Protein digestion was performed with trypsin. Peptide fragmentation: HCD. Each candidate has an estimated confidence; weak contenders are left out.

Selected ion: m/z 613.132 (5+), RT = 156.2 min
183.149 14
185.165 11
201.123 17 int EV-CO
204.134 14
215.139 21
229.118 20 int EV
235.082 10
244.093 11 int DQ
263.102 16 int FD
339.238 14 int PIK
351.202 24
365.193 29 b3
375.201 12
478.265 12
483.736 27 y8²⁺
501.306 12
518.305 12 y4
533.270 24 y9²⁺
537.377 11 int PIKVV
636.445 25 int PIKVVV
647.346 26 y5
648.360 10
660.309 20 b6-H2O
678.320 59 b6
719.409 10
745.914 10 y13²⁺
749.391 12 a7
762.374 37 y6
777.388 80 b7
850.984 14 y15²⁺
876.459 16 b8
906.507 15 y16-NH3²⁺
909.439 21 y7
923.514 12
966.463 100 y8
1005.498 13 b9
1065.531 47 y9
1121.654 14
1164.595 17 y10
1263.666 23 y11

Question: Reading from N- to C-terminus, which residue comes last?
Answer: R, arginine.

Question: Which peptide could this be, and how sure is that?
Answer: {"INHPSEVVELDQPIKVVVVGFDENTKR": "99%"}

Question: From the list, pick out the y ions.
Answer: y4, y5, y6, y7, y8, y9, y10, y11, y13 and y15.

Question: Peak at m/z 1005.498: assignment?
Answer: m/z 1005.498 is assigned as b9, that is, the first 9 residues (INHPSEVVE), charge 1+.

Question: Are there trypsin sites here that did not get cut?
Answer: Total missed: 2 (after K15 and K26).

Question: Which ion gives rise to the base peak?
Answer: m/z 966.463 is y8: the last 8 residues (GFDENTKR), charge 1+.